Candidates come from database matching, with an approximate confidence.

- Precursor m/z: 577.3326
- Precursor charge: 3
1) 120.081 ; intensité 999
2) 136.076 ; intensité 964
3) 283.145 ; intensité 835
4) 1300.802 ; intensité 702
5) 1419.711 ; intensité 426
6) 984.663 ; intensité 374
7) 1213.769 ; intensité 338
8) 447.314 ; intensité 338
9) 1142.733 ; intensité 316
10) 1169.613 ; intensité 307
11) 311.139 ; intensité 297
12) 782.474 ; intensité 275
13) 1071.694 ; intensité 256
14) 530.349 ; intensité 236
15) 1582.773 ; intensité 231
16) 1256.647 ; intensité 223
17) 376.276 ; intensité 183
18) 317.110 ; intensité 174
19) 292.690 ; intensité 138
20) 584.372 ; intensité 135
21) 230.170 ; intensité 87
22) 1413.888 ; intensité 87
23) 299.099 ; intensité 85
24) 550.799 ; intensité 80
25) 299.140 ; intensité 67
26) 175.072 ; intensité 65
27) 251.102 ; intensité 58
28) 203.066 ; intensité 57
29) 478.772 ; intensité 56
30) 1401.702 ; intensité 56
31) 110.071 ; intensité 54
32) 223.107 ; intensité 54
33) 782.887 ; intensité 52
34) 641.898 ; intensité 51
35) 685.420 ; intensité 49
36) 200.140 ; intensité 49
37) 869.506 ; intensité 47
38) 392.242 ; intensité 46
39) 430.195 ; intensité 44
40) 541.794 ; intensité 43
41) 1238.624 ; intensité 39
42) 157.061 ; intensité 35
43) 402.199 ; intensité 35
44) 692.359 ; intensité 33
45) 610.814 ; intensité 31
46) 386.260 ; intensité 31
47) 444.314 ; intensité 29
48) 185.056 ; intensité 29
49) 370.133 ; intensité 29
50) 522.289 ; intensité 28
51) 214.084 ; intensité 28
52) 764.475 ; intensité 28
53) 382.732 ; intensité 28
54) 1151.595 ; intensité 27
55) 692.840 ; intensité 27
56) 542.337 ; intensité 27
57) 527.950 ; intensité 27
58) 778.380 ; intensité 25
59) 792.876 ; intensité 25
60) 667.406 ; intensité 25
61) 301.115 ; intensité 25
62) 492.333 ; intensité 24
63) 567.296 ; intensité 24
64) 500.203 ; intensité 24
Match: DSNLSAASPK(tmt)PGK(tmt)
Estimated confidence: confident, 99%
Calculated monoisotopic mass: 1728.9776 Da; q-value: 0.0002; Source protein: Anillin (Anln, Q8K298); Position in protein: 630-642; Taxon: Mus musculus; Residues the ladder does not order: D1-S2, P9-K10, P11-G12
Peak identities: 1300.802 y(9); 984.663 y(5); 1213.769 y(8); 1142.733 y(7); 1071.694 y(6); 530.349 y(3); 376.276 y(1); 317.110 b(3); 230.170 whole tag; 1413.888 y(10); 299.099 b(3)-H2O; 175.072 a(2); 203.066 b(2); 641.898 y(9)-H2O^2; 430.195 b(4); 402.199 a(4); 185.056 b(2)-H2O; 764.475 y(11)^2; 500.203 b(5)-NH3

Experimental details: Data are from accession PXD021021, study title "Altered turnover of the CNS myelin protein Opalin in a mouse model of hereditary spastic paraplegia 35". The specimen is from Mus musculus. The study asks how loss of fatty acid 2-hydroxylase (FA2H), the cause of spastic paraplegia 35, changes the protein make-up of central nervous system myelin. Brain myelin from wild-type and FA2H knockout mice aged 6, 13 and 17 months was compared by TMT-labelled quantitative proteomics. Conditions of this sample: material: brain myelin; mixed conditions: wild type and FA2H knockout at 6, 13 and 17 months. Proteins were digested with trypsin. MS used: LTQ Orbitrap Velos. Fragments with a clear isotope pattern were recalculated as singly charged ions.